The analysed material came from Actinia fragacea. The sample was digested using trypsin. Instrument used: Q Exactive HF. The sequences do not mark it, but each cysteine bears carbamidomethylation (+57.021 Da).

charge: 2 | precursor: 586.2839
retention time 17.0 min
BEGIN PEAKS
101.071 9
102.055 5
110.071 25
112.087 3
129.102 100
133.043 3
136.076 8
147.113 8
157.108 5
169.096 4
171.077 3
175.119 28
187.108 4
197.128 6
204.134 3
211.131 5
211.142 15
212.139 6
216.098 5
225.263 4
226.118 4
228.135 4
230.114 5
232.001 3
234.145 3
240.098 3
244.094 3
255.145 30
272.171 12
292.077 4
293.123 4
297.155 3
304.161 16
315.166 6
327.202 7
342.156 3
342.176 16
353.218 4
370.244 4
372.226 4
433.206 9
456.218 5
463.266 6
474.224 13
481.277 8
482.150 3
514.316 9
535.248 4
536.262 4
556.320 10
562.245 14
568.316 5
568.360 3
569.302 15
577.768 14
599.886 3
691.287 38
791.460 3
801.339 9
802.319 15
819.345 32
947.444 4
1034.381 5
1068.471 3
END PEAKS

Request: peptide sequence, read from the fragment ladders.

With a charge of 2+, the precursor at m/z 586.2839 amounts to 1170.553 Da as a neutral molecule.

Here is the y series, read from the C-terminus and starting from water plus a proton (19.018):
y1 175.119: +156.101 = R
y2 304.161: +129.042 = E
y3 433.206: +129.045 = E
y4 562.245: +129.039 = E
y5 691.287: +129.042 = E
y6 819.345: +128.058 = Q
y7 947.444: +128.099 = K
Final y -> MH+: 224.12 = a gap, left open

Beginning at a proton (1.007), read the b ions from the N-terminus:
b 353.218: +352.211 = a gap, left open
b 481.277: +128.059 = Q

Together the steps give [224.12 Da]KQEEEER, with each open stretch written as its mass.

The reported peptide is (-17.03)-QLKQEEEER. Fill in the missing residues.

(-17.03)-QL accounts for the 224.12 gap (calc. 224.116).
Its calculated mass is 1170.552 Da, and the precursor gives 1170.553.

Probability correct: 99%
Labelled peaks:
* 101.07 = imm. Q
* 102.06 = imm. E
* 112.09 = imm. R-NH3
* 157.11 = y1-H2O
* 175.12 = y1
* 197.13 = a2
* 304.16 = y2
* 353.22 = b3
* 370.24 = int LKQ
* 433.21 = y3
* 463.27 = b4-H2O
* 474.22 = y7^2
* 481.28 = b4
* 562.25 = y4
* 577.77 = p-NH3^2
* 691.29 = y5
* 801.34 = y6-H2O
* 802.32 = y6-NH3
* 819.35 = y6
* 947.44 = y7